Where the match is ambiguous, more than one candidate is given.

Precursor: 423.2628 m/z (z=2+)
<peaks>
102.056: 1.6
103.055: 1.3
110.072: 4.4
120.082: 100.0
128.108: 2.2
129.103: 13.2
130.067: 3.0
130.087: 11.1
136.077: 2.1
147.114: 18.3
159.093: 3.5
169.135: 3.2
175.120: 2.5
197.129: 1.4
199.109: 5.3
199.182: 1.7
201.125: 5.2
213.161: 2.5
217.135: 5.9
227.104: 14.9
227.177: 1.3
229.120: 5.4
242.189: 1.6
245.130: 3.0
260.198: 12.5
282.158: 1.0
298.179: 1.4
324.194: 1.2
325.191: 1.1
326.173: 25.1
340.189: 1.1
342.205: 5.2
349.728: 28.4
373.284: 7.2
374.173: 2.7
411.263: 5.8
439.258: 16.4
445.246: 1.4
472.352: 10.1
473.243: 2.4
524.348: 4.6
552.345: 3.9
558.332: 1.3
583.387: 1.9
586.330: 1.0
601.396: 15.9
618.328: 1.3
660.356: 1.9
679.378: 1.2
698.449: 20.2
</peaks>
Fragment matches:
- imm(E), 102.06
- imm(F), 120.08
- y1-H2O, 129.10
- y1-NH3, 130.09
- y1, 147.11
- PE-CO internal, 199.11
- IL-CO internal, 199.18
- EV-CO internal, 201.13
- VI internal, 213.16
- a2, 217.14
- PE internal, 227.10
- IL internal, 227.18
- EV internal, 229.12
- y2-H2O, 242.19
- b2, 245.13
- y2, 260.20
- EVI-H2O internal, 324.19
- PEV internal, 326.17
- EVI internal, 342.21
- y6 2+, 349.73
- y3, 373.28
- b3, 374.17
- PEVI internal, 439.26
- a4, 445.25
- y4, 472.35
- b4, 473.24
- PEVIL internal, 552.35
- a5, 558.33
- y5-H2O, 583.39
- b5, 586.33
- y5, 601.40
- y6, 698.45
Ranked matches:
1. FPEVILK	99%
Elemental formula: C42H68N8O10 | Matched intensity: 89% | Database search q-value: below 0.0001 | Source protein: Probable arginine--tRNA ligase, cytoplasmic (101737924, A0A8R1WK71) | Protein's organism: Bombyx mori | Neutral mass: 844.511 Da

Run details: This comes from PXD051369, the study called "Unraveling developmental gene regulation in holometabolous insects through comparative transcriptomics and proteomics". Sample source (organism): Bombyx mori. Sample conditions: material: whole animal; time: egg, freshly laid (white); stage: egg. Enzyme used for proteolysis: trypsin. Spectra were recorded on Orbitrap Exploris 480 using HCD fragmentation.